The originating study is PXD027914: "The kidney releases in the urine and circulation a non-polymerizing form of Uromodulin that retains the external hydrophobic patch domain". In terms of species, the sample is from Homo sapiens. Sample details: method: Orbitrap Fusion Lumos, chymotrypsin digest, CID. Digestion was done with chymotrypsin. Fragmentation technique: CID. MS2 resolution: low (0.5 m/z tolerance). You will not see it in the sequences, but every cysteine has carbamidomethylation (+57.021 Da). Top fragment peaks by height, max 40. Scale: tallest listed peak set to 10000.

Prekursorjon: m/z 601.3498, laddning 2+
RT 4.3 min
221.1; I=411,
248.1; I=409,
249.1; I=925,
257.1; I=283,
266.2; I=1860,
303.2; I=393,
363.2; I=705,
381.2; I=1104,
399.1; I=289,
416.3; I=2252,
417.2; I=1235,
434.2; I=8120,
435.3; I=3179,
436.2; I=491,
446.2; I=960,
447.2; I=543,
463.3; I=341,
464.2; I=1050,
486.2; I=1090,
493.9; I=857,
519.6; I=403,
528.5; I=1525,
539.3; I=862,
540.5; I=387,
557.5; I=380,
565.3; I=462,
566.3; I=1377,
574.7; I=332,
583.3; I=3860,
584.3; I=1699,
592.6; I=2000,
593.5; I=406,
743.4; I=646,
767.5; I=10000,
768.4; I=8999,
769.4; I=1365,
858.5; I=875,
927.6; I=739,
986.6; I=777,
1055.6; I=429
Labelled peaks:
mz,ion
743.4,y(7)
858.5,y(8)
986.6,y(9)
493.9,y(9)++
927.6,b(9)
1055.6,b(10)
528.5,b(10)++
257.1,y(2)-H2O
592.6,precursor-H2O++
Hits:
  SKKDGGKIIQQ (very likely, 90%)
Intensity explained: 13%; Measured neutral mass: 1200.685 Da; Termini: one end was not made by the enzyme